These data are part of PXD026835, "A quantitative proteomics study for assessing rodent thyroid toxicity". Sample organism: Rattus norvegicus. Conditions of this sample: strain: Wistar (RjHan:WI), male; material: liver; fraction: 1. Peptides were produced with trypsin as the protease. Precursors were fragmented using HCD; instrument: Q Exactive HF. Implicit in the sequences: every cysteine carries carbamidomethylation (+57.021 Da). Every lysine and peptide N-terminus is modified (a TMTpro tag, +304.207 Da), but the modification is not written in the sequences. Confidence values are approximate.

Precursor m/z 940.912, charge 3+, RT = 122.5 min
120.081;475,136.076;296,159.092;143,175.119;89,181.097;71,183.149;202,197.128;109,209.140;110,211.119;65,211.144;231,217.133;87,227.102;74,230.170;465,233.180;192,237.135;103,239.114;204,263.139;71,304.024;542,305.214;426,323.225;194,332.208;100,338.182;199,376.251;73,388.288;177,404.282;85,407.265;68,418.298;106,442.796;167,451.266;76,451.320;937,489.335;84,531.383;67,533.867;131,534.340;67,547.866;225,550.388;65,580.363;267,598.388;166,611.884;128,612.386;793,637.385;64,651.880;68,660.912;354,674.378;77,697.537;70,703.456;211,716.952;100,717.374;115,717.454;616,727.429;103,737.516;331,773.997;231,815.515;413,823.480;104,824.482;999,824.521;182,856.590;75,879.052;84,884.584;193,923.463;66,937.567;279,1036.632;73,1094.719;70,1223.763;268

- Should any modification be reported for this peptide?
  Modifications to report: none.

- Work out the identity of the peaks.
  {"y1 +K": 451.320, "y2 +E": 580.363, "y3 +F": 727.429, "y4 +P": 824.482, "y5 +L": 937.567, "y6 +V": 1036.632, "b1 +K": 737.516, "b2 +F": 884.584, "b2 2+": 442.796, "b4 +PL": 1094.719, "b4 2+": 547.866, "b5 +E": 1223.763, "b5 2+": 612.386, "b6 2+ +P": 660.912, "b7 2+ +L": 717.454, "b8 2+ +I": 773.997, "b9 2+ +T": 824.521, "b9-H2O 2+": 815.515, "a2": 856.590, "int PL-CO": 183.149, "int HV-CO": 209.140, "int TH-CO": 211.119, "int PL": 211.144, "int EP": 227.102, "int HV": 237.135, "int TH": 239.114, "int THV": 338.182, "int ITHV": 451.266, "F immonium": 120.081, "cleaved tag": 305.214}

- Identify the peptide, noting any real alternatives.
  KFPLEPLITHVLPFEK (prob. 99%)